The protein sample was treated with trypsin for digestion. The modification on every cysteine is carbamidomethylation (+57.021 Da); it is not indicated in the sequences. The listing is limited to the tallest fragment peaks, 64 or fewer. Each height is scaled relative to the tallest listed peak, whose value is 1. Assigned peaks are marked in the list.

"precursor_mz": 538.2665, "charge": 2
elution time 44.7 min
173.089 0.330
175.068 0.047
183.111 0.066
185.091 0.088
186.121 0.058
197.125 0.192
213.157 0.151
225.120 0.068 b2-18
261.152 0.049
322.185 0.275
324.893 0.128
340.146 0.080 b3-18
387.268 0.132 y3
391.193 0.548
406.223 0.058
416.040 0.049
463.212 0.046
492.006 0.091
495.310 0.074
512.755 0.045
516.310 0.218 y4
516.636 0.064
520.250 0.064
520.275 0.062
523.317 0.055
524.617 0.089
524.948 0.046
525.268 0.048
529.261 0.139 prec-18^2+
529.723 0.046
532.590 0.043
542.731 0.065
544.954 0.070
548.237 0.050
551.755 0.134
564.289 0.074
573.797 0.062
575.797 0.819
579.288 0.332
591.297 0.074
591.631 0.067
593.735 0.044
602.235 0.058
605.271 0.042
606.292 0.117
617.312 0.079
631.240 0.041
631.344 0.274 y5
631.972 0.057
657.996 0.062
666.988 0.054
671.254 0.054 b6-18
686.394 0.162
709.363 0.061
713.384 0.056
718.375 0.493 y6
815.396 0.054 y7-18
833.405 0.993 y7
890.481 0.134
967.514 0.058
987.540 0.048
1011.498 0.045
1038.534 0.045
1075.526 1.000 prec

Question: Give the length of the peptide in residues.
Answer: It has 9 residues.

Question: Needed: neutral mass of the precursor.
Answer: From (m/z − 1.00728) × 2 we get 1074.518 Da.

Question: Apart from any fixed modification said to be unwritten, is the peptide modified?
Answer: No, none to report.

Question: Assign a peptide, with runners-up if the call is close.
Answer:
1) ELDSDEVLR | 99%

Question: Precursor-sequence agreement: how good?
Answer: The deviation from the calculated m/z of 538.2669 is -0.8 ppm.

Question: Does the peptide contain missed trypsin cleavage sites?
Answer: None were missed.